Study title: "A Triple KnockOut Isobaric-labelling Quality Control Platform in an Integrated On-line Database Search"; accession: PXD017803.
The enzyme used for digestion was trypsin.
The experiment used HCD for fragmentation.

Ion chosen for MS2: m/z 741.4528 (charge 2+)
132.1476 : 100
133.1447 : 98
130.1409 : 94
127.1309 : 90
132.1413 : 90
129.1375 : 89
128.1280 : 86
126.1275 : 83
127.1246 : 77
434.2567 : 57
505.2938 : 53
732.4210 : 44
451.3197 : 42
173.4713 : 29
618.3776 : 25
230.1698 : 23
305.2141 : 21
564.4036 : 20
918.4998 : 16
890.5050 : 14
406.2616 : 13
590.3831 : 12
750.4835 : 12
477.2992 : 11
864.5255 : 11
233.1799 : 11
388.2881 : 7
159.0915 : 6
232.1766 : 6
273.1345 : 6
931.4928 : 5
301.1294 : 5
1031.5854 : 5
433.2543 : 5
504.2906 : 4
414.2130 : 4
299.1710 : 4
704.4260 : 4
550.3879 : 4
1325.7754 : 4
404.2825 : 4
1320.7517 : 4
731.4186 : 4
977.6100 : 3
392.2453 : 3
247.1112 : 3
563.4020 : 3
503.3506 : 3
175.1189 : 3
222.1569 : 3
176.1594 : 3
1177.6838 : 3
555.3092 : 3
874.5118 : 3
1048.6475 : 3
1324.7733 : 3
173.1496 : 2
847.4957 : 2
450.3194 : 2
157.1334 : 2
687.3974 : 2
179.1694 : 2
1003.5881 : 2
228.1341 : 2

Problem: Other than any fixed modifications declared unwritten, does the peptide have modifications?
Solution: Yes: an iTRAQ 8-plex tag on the N-terminus and an iTRAQ 8-plex tag on K7.

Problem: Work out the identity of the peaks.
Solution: y1 +K[iTRAQ8plex] at 451.3197; y2 +L at 564.4036; y3 +W at 750.4835; y4 +N at 864.5255; y5 +I at 977.6100; y6 +A at 1048.6475; b1 +[iTRAQ8plex]-E at 434.2567; b2 +A at 505.2938; b3 +I at 618.3776; b4 +N at 732.4210; b5 +W at 918.4998; b6 +L at 1031.5854; y4-NH3 at 847.4957; a1 at 406.2616; a2 at 477.2992; a3 at 590.3831; a4 at 704.4260; a5 at 890.5050; a6 at 1003.5881; int AIN at 299.1710; int INW at 414.2130; imm W at 159.0915; whole tag at 305.2141

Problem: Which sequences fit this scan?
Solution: [iTRAQ8plex]-EAINWLK[iTRAQ8plex]
How sure: 0.99

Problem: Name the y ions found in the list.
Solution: y1, y2, y3, y4, y5 and y6.

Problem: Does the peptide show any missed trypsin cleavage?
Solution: Missed sites: 0.

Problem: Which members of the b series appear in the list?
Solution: b1, b2, b3, b4, b5 and b6.

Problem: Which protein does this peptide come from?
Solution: Nicotinate phosphoribosyltransferase (NPT1, P39683), residues 48 to 54.